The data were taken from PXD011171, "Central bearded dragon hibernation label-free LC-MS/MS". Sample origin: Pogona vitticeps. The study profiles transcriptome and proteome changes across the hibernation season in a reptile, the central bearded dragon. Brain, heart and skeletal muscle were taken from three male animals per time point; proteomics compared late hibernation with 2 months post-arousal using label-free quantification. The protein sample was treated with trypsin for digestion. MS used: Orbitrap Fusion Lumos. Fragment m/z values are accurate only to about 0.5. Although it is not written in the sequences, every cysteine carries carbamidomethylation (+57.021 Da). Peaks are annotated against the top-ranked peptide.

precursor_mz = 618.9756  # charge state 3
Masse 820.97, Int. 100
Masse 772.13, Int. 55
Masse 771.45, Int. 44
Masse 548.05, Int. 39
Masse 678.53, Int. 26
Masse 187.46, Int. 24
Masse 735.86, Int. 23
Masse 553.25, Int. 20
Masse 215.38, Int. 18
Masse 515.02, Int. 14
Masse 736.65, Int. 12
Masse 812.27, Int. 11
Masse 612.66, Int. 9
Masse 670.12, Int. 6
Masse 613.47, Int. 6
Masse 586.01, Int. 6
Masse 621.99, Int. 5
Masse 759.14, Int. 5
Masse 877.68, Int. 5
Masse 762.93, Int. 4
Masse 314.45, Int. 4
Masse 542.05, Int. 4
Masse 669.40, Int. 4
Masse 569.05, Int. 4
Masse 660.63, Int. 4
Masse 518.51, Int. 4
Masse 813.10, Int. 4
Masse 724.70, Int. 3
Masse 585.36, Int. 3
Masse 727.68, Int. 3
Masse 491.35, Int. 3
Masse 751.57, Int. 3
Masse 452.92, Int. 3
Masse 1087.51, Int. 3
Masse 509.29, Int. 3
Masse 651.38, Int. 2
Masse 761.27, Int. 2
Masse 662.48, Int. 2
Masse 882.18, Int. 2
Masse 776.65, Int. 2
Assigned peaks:
y5: 662.48
y9++: 553.25
y11++ +NH: 678.53
y12++ +D: 735.86
y13++ +A: 771.45
y13+++: 515.02
y14++ +V: 820.97
y14+++: 548.05
y15++ +L: 877.68
b2 +TL: 215.38
b7: 751.57
y9-NH3: 1087.51
y11-H2O++: 669.40
y14-H2O++ or y14-NH3++: 812.27
Top hit: TLVADNHPESERISMR (prob. 0.90)
Modified residues: none | Molecular formula: C76H127N25O27S | Bonds covered: 7 of 15 | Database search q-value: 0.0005 | Source protein: Spectrin beta chain (SPTBN1, A0ABM5FDW6) | Protein positions: 1656-1671 | Taxon: Pogona vitticeps | Observed mass: 1853.905 Da